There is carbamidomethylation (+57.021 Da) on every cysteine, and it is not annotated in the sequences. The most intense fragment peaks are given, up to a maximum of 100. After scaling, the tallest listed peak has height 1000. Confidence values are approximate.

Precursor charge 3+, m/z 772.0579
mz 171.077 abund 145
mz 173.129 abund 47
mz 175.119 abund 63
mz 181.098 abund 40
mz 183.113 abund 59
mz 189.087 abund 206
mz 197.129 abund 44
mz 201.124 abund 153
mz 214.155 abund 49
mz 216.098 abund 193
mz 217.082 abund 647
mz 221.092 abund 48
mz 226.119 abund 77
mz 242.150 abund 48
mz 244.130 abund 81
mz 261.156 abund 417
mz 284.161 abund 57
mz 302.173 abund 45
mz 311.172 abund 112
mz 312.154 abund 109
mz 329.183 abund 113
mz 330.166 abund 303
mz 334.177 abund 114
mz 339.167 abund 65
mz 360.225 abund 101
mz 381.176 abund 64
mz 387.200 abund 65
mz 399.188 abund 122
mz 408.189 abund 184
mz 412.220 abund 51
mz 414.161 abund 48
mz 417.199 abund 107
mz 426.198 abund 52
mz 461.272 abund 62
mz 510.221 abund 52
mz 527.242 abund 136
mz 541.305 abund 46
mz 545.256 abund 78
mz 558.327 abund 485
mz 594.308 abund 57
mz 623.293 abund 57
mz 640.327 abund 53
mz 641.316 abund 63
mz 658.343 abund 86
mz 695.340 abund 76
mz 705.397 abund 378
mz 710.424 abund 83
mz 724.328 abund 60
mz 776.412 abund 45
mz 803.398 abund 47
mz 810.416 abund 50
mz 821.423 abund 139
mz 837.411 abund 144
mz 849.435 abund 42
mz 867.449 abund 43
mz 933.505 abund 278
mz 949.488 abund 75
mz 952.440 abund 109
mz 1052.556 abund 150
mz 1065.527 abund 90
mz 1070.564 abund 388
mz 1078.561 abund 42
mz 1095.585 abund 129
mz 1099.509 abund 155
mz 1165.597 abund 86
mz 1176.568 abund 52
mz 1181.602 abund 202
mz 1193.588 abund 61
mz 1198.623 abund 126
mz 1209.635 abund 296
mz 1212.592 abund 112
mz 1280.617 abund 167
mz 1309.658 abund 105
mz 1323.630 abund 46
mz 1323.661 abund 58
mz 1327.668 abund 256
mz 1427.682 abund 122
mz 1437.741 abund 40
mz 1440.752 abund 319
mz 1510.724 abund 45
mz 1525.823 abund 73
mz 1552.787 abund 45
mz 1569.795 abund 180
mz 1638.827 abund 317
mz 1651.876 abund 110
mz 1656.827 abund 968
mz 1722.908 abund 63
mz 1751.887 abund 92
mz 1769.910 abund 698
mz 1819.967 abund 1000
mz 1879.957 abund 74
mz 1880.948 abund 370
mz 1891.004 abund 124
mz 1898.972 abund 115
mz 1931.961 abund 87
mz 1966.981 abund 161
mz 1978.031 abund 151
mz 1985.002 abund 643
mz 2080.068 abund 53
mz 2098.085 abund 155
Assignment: TDLSQLSELEQHIDFPTVNK
Probability correct: 99%
Not ruled out: none found
Formula: C101H160N26O36; Calculated mass: 2313.1489 Da; Precursor mass error: +1.3 ppm; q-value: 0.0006; Observed mass: 2313.152 Da
Peak annotations:
int. LS-CO: 173.129
int. LS-H2O: 183.113
a2: 189.087
int. LS: 201.124
int. QL-CO: 214.155
int. SQ: 216.098
b2: 217.082
int. QL: 242.150
y2-NH3: 244.130
y2: 261.156
a3: 302.173
int. LSQ-H2O: 311.172
b3-H2O: 312.154
int. LSQ: 329.183
b3: 330.166
y3: 360.225
b4-H2O: 399.188
int. PTVN: 412.220
b4: 417.199
y4: 461.272
b5-H2O: 527.242
b5: 545.256
y5: 558.327
b6-H2O: 640.327
b6-NH3: 641.316
b6: 658.343
y6: 705.397
y7-NH3: 803.398
y8: 933.505
y16++: 949.488
y9-H2O: 1052.556
y9: 1070.564
b10-NH3: 1099.509
y10-NH3: 1181.602
y10: 1198.623
y11-H2O: 1309.658
y11: 1327.668
y12: 1440.752
y13: 1569.795
y14-H2O: 1638.827
y14: 1656.827
y15-H2O: 1751.887
y15: 1769.910
y16-H2O: 1879.957
y16-NH3: 1880.948
y17-H2O: 1966.981
y17: 1985.002
y18-H2O: 2080.068
y18: 2098.085

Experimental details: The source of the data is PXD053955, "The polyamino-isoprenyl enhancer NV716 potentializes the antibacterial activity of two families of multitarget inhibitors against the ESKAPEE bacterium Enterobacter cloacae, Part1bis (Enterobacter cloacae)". This one is from Enterobacter cloacae. The sample: strain: ATCC 23355; material: cell lysate; extract: streptavidin enrichment of click-labelled proteins. The protein sample was treated with trypsin for digestion. MS/MS acquired on Q Exactive Plus. Fragment peaks have been charge-reduced to 1+ wherever their charge could be determined.